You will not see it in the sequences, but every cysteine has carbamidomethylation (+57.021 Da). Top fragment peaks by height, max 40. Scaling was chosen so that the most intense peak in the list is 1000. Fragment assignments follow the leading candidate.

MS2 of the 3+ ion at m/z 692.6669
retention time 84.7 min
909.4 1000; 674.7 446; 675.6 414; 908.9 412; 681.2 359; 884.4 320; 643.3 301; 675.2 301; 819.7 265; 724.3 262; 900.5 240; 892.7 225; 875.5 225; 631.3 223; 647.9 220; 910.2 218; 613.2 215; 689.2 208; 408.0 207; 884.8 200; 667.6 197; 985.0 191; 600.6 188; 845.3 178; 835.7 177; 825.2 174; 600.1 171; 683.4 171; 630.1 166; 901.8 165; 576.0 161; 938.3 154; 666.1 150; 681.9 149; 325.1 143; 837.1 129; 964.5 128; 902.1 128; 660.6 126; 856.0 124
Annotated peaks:
y5 681.2
y7 938.3
y9++ 631.3
y11++ 724.3
y14++ 909.4
b5 630.1
b13++ 819.7
b14++ 884.4
b6-H2O 683.4
Putative peptide: CVEQLANWHKELEEYK
Estimated probability: 90%
PTMs: only the fixed ones; Molecular formula: C92H138N24O29S; Theoretical neutral mass: 2074.9782 Da; Precursor error: +0.3 ppm; Cleavages seen: 7 of 15; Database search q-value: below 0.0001; Protein: Alpha-galactosidase (melA, P06720); Position in protein: 299-314; Taxon: Escherichia coli; Measured neutral mass: 2074.979 Da; Stretches of unproven order: C1-V2, E3-L5, A6-N7, W8-H9, K10-E11, L12-E13, Y15-K16

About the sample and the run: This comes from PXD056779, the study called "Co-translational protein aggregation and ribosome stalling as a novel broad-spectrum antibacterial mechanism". Sample source (organism): Escherichia coli. The sample: material: cells. Proteins were subjected to digestion with trypsin. Data were collected on LTQ Orbitrap Elite. MS2 resolution: low (0.5 m/z tolerance).